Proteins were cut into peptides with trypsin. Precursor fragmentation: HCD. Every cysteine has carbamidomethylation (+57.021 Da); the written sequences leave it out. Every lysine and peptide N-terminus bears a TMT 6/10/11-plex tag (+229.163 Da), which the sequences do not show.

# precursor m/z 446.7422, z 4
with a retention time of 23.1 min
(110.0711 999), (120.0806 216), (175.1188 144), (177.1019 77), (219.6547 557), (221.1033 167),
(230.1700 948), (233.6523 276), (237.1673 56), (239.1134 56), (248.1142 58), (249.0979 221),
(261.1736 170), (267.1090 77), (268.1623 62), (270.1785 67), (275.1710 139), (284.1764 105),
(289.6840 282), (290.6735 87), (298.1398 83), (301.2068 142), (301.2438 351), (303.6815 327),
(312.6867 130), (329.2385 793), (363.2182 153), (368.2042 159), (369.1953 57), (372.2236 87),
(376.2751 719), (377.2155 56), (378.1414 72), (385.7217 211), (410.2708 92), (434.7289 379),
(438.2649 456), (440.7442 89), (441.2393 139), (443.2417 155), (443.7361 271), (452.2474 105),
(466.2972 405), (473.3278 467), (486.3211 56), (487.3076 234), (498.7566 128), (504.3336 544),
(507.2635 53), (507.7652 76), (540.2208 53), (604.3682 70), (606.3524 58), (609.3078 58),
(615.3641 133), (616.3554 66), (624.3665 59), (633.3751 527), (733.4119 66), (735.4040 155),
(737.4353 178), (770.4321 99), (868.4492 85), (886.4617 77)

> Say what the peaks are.
376.2751 [y(1)] | 504.3336 [y(2)] | 633.3751 [y(3)] | 770.4321 [y(4)] | 385.7217 [y(4)++] | 507.2635 [y(6)++] | 609.3078 [y(8)++] | 329.2385 [b(1)] | 466.2972 [b(2)] | 233.6523 [b(2)++] | 284.1764 [b(3)++] | 624.3665 [b(4)] | 312.6867 [b(4)++] | 886.4617 [b(6)] | 443.7361 [b(6)++] | 507.7652 [b(7)++] | 486.3211 [y(2)-H2O] | 487.3076 [y(2)-NH3] | 615.3641 [y(3)-H2O] | 616.3554 [y(3)-NH3] | 440.7442 [y(5)-H2O++] | 441.2393 [y(5)-NH3++] | 275.1710 [b(3)-H2O++] | 606.3524 [b(4)-H2O] | 303.6815 [b(4)-H2O++] | 377.2155 [b(5)-H2O++] | 868.4492 [b(6)-H2O] | 434.7289 [b(6)-H2O++] | 498.7566 [b(7)-H2O++] | 301.2438 [a(1)] | 221.1033 [int. HT-H2O] | 239.1134 [int. HT] | 249.0979 [int. HE-H2O] | 267.1090 [int. HE] | 110.0711 [Imm-H] | 120.0806 [Imm-F] | 230.1700 [cleaved tag]

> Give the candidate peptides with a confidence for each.
1) VHTGFDQHEQK [very strong, 99%]

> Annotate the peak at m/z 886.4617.
m/z 886.4617 corresponds to b(6), i.e. the first 6 residues (VHTGFD), charge 1+.